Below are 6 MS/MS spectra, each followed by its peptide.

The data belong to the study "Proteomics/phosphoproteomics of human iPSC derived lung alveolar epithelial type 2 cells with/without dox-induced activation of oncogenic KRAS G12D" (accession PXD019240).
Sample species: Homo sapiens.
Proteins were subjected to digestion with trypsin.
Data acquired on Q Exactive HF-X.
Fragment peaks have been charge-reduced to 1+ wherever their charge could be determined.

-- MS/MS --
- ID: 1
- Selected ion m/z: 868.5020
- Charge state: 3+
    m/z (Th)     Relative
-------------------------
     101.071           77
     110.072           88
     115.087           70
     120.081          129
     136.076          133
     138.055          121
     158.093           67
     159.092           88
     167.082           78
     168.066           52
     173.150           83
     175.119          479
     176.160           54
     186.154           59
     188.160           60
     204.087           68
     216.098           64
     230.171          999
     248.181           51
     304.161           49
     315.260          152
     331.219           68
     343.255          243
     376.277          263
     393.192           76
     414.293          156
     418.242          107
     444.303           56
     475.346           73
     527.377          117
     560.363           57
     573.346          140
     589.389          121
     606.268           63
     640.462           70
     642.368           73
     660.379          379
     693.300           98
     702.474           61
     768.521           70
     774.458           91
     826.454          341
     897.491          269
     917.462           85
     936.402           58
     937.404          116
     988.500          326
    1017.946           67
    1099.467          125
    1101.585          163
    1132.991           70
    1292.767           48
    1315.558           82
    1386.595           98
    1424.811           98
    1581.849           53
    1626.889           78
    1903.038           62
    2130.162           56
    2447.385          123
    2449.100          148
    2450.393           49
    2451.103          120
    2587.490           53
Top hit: [TMT6plex]-LAILQVGNRDDSNLYINVK[TMT6plex] [99%]
Formula: C110[13C]8H197N29[15N]2O34; Protein's organism: Homo sapiens; Observed mass: 2602.484 Da
Fragment assignments: 376.277: y1+, 475.346: y2+, 589.389: y3+, 702.474: y4+, 343.255: b1+, 414.293: b2+, 527.377: b3+, 640.462: b4+, 768.521: b5+, 1424.811: b11+, 1292.767: b10-NH3+, 315.260: a1+, 101.071: Q immonium, 136.076: Y immonium, 230.171: whole tag

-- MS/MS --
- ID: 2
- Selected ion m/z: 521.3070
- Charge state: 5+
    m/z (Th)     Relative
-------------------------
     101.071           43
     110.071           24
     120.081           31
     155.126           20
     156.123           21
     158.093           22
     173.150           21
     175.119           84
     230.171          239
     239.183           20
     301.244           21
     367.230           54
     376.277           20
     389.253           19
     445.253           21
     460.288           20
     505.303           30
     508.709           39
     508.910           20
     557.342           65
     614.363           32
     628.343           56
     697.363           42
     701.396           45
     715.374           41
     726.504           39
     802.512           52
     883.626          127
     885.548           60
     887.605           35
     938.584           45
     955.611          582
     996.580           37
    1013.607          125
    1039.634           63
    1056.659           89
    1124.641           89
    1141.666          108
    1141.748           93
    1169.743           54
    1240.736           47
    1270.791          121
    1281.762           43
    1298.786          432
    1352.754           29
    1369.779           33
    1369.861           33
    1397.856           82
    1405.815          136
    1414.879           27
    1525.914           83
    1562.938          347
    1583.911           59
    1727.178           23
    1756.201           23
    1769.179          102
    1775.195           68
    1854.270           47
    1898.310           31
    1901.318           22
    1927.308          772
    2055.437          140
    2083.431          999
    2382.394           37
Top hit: [TMT6plex]-RK[TMT6plex]PDTIEVQQM[Oxidation]K[TMT6plex]AQAR [99%]
Formula: C103[13C]12H199N30[15N]3O32S; Observed mass: 2601.499 Da
Fragment assignments: 175.119: y1+, 445.253: y4+, 802.512: y5+, 955.611: b4+, 1056.659: b5+, 1169.743: b6+, 1298.786: b7+, 1397.856: b8+, 1525.914: b9+, 158.093: y1-NH3+, 885.548: y6-CH4SO+, 1013.607: y7-CH4SO+, 1141.666: y8-CH4SO+, 1240.736: y9-CH4SO+, 1369.779: y10-CH4SO+, 1583.911: y12-CH4SO+, 726.504: b2-NH3+, 938.584: b4-NH3+, 1039.634: b5-NH3+, 1281.762: b7-NH3+, 1141.748: a6+, 1270.791: a7+, 1369.861: a8+, 101.071: Q immonium, 230.171: whole tag

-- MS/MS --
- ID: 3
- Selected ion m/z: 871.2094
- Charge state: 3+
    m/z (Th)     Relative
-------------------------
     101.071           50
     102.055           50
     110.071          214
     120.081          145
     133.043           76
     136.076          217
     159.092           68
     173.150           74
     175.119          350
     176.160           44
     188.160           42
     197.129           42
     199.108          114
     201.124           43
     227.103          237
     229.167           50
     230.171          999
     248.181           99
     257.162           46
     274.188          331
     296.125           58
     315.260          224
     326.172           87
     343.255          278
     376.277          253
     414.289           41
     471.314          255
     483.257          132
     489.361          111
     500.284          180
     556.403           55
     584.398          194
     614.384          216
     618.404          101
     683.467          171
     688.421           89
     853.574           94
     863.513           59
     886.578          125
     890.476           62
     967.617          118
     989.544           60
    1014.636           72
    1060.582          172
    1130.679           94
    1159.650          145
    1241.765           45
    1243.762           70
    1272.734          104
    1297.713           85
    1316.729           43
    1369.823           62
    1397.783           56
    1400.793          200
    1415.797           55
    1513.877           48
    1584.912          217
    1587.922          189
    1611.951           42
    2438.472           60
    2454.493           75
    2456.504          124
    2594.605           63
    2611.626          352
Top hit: [TMT6plex]-ALK[TMT6plex]DQINQLELLLK[TMT6plex]ER [90%]
Formula: C109[13C]12H210N27[15N]3O32; Protein's organism: Homo sapiens; Observed mass: 2610.606 Da
Fragment assignments: 175.119: y1+, 414.289: b2+, 886.578: b4+, 1014.636: b5+, 1241.765: b7+, 1369.823: b8+, 1611.951: b10+, 2611.626: precursor+, 101.071: Q immonium, 102.055: E immonium, 230.171: whole tag

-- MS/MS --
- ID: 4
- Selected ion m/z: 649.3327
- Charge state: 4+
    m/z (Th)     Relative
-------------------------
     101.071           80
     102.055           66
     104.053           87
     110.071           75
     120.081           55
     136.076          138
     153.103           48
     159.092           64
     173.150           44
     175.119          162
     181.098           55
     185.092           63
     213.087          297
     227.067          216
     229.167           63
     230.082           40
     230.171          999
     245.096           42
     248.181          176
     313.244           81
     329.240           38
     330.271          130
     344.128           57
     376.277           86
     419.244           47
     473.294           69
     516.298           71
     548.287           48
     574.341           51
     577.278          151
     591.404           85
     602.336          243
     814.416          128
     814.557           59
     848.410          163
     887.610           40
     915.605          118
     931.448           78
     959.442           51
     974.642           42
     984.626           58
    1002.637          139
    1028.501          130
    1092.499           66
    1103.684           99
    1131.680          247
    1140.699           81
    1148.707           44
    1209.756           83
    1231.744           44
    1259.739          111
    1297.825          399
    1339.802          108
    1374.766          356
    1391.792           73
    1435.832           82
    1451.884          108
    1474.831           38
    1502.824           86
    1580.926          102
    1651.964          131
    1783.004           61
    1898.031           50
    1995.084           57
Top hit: [TMT6plex]-LK[TMT6plex]NTSEQDQPM[Oxidation]GGWEMIR [99%]
Formula: C105[13C]8H182N28[15N]2O35S2; Protein's organism: Homo sapiens; Observed mass: 2593.302 Da
Fragment assignments: 175.119: y1+, 419.244: y3+, 548.287: y4+, 848.410: y7+, 1092.499: y9+, 814.557: b3+, 915.605: b4+, 1002.637: b5+, 1131.680: b6+, 1259.739: b7+, 1374.766: b8+, 1502.824: b9+, 931.448: y8-CH4SO+, 1028.501: y9-CH4SO+, 984.626: b5-H2O+, 887.610: a4+, 974.642: a5+, 1103.684: a6+, 1231.744: a7+, 1474.831: a9+, 101.071: Q immonium, 102.055: E immonium, 104.053: M immonium, 159.092: W immonium, 230.171: whole tag

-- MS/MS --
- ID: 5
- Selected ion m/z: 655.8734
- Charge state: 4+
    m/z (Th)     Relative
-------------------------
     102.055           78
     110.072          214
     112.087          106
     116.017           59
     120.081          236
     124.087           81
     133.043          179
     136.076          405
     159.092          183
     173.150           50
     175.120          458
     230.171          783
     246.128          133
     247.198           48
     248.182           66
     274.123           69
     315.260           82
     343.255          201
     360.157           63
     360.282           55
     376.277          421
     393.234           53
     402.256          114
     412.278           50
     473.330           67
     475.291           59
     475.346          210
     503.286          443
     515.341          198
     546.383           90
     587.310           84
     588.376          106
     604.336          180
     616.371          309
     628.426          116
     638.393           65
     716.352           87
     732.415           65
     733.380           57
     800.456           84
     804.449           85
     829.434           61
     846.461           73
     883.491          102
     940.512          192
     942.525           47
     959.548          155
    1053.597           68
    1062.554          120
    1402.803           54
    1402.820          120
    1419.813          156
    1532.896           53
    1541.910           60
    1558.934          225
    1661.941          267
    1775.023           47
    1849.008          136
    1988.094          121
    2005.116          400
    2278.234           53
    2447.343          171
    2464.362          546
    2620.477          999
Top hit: [TMT6plex]-LC[Carbamidomethyl]LPSFDK[TMT6plex]LELLEC[Carbamidomethyl]IRR [99%]
Formula: C111[13C]8H200N28[15N]2O31S2; Protein's organism: Homo sapiens; Observed mass: 2619.464 Da
Fragment assignments: 175.120: y1+, 604.336: y4+, 733.380: y5+, 846.461: y6+, 959.548: y7+, 1558.934: y10+, 2005.116: y14+, 2278.234: y16+, 343.255: b1+, 503.286: b2+, 616.371: b3+, 800.456: b5+, 1062.554: b7+, 1419.813: b8+, 1532.896: b9+, 1661.941: b10+, 1775.023: b11+, 587.310: y4-NH3+, 716.352: y5-NH3+, 829.434: y6-NH3+, 942.525: y7-NH3+, 1541.910: y10-NH3+, 1988.094: y14-NH3+, 315.260: a1+, 475.291: a2+, 588.376: a3+, 2620.477: precursor+, 804.449: int PSFDK[TMT6plex], 102.055: E immonium, 112.087: R-NH3 immonium, 120.081: F immonium, 133.043: C(cam) immonium, 230.171: whole tag

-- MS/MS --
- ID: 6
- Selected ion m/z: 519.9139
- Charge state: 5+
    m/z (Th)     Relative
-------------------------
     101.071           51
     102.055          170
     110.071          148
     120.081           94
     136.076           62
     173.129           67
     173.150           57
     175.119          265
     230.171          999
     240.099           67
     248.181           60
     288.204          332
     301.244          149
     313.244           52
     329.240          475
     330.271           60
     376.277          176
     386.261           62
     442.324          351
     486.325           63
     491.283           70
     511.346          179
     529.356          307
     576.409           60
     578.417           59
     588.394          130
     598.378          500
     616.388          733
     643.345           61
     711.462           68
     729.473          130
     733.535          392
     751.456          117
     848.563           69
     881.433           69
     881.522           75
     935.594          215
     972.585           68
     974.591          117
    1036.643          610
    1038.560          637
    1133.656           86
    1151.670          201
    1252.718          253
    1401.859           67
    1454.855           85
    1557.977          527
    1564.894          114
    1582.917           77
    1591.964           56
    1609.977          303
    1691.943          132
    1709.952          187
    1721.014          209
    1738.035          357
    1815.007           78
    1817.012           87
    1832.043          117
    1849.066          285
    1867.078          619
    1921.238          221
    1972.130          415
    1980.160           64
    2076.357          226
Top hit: [TMT6plex]-VISSIEQK[TMT6plex]TDTSDK[TMT6plex]K[TMT6plex] [99%]
Formula: C102[13C]16H203N23[15N]4O36; Protein's organism: Homo sapiens; Observed mass: 2594.533 Da
Fragment assignments: 376.277: y1+, 733.535: y2+, 848.563: y3+, 935.594: y4+, 1036.643: y5+, 1151.670: y6+, 1252.718: y7+, 1609.977: y8+, 1738.035: y9+, 1867.078: y10+, 1980.160: y11+, 329.240: b1+, 442.324: b2+, 529.356: b3+, 616.388: b4+, 729.473: b5+, 1133.656: y6-H2O+, 1591.964: y8-H2O+, 1721.014: y9-NH3+, 1849.066: y10-H2O+, 511.346: b3-H2O+, 598.378: b4-H2O+, 711.462: b5-H2O+, 301.244: a1+, 588.394: a4+, 486.325: int QK[TMT6plex], 101.071: Q immonium, 102.055: E immonium, 230.171: whole tag